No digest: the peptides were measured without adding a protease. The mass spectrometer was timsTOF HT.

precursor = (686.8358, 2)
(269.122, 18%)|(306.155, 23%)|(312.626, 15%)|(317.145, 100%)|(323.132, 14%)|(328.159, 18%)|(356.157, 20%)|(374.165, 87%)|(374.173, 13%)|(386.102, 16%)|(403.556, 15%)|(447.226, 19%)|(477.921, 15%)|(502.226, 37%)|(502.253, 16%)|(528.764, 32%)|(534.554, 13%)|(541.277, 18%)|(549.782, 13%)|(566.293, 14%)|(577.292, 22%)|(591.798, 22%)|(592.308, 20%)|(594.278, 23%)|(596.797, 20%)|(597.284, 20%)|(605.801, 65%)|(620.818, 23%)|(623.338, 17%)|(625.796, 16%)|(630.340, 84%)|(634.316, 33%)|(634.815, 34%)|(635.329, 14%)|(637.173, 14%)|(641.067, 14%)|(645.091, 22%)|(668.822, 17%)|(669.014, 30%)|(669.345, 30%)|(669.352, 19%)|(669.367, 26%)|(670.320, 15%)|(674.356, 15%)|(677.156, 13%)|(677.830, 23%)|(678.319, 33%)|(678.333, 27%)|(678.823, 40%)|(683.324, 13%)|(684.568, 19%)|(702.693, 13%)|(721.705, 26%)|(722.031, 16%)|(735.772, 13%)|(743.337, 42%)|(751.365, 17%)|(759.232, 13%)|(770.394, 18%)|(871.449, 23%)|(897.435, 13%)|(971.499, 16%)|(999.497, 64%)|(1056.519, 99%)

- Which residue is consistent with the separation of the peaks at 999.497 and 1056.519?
  The observed gap, 57.022, agrees with the residue mass of glycine (G), 57.021.

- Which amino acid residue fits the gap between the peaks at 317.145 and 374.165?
  The interval measures 57.020 and matches glycine (G), residue mass 57.021.

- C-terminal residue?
  Residue: serine (S).

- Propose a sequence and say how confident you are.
  APHPGAVGPSQGPGGS (99%)

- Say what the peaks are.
  317.15 y_4 | 374.17 y_5 | 502.23 y_6 | 743.34 y_9 | 306.16 b_3 | 630.34 b_7 | 871.45 b_10 | 999.50 b_11 | 1056.52 b_12 | 528.76 b_12^2+ | 577.29 b_13^2+ | 605.80 b_14^2+ | 634.32 b_15^2+ | 356.16 y_5-H2O | 594.28 y_14-NH3^2+ | 669.35 b_8-H2O | 596.80 b_14-H2O^2+ | 597.28 b_14-NH3^2+ | 625.80 b_15-NH3^2+ | 971.50 a_11 | 677.83 prec-H2O^2+ | 678.32 prec-NH3^2+ | 269.12 internal-GPGG | 634.82 b_15^2+ isotope | 678.33 prec-H2O^2+ isotope | 678.82 prec-NH3^2+ isotope